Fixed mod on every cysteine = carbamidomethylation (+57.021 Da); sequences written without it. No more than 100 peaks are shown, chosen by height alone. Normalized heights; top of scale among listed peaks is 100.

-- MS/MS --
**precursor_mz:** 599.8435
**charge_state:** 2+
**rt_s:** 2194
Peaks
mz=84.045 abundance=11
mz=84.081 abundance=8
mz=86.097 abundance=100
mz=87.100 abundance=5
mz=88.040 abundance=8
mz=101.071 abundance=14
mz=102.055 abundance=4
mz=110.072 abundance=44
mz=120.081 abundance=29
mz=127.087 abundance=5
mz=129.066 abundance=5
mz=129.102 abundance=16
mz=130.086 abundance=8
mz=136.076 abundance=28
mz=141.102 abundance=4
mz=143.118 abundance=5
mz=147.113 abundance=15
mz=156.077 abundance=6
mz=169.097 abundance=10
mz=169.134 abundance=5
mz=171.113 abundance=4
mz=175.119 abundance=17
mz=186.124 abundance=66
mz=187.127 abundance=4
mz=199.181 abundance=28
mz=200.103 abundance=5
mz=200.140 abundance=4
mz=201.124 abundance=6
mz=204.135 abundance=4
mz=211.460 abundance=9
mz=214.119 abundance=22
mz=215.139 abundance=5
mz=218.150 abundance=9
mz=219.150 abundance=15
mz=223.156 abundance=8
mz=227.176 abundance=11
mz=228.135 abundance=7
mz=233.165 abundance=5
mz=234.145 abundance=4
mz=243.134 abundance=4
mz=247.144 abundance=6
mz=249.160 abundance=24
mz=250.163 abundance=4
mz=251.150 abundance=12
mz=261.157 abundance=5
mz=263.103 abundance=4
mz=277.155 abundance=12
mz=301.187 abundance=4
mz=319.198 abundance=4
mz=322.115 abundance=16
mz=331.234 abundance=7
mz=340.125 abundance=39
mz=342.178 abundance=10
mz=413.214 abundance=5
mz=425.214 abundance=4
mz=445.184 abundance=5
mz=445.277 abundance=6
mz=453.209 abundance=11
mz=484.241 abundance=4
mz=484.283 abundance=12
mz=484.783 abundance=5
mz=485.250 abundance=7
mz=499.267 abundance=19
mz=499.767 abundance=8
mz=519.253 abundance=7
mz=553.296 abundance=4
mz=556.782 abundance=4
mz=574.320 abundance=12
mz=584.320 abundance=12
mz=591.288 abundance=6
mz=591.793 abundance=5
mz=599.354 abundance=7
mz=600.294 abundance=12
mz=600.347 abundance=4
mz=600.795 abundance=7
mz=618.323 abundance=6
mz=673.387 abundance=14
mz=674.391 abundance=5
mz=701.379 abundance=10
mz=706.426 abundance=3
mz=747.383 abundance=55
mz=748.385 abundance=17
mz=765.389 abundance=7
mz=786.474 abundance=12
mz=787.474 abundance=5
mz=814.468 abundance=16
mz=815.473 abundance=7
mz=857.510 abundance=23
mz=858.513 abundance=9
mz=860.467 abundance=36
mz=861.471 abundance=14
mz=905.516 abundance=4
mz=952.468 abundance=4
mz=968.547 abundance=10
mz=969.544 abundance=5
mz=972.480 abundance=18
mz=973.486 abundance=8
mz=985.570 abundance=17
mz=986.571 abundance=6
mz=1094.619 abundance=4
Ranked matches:
1) NVQALVENLAK, 0.99
Elemental formula: C52H91N15O17
Theoretical neutral mass: 1197.6717 Da
Intensity explained: 38%
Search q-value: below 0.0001
Protein match: Phasin (phaP1, Q0KBV4)
Residues: 111-121
Species: Cupriavidus necator
Observed mass: 1197.672 Da
Order taken from the database: N1-V2
Assigned peaks: [(84.05, "imm(E-18)"), (84.08, "imm(K-17)"), (86.10, "imm(L/I)"), (87.10, "imm(L/I) 13C"), (101.07, "imm(Q)"), (102.06, "imm(E)"), (129.10, "y1-18"), (130.09, "y1-17"), (147.11, "y1"), (186.12, "a2"), (187.13, "a2 13C"), (200.14, "y2-18"), (201.12, "y2-17"), (214.12, "b2"), (218.15, "y2"), (331.23, "y3"), (342.18, "b3"), (413.21, "b4"), (445.28, "y4"), (484.28, "y9-18(2+)"), (484.78, "y9-18(2+) 13C"), (574.32, "y5"), (673.39, "y6"), (674.39, "y6 13C"), (786.47, "y7"), (787.47, "y7 13C"), (857.51, "y8"), (858.51, "y8 13C"), (968.55, "y9-17"), (969.54, "y9-17 13C"), (985.57, "y9"), (986.57, "y9 13C")]
Likely interfering peptide: SDHLYVYFR, charge 2, m/z 600.30; its peaks: y1 175.12, b3 340.13, b4 453.21, y3 485.25, y4 584.32, y5 747.38, y6 860.47

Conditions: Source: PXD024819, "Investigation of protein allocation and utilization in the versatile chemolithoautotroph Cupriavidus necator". The sample was taken from Cupriavidus necator H16. Recorded for this sample: strain: H16 (DSM 428); genome: GCA_000009285.2; material: whole cells; setting: chemostat steady state; medium: minimal medium, ammonium limitation (fructose carbon source); dilution rate: 0.25 per hour. Protease: trypsin. Fragmentation was carried out by HCD, with Q Exactive HF as the instrument.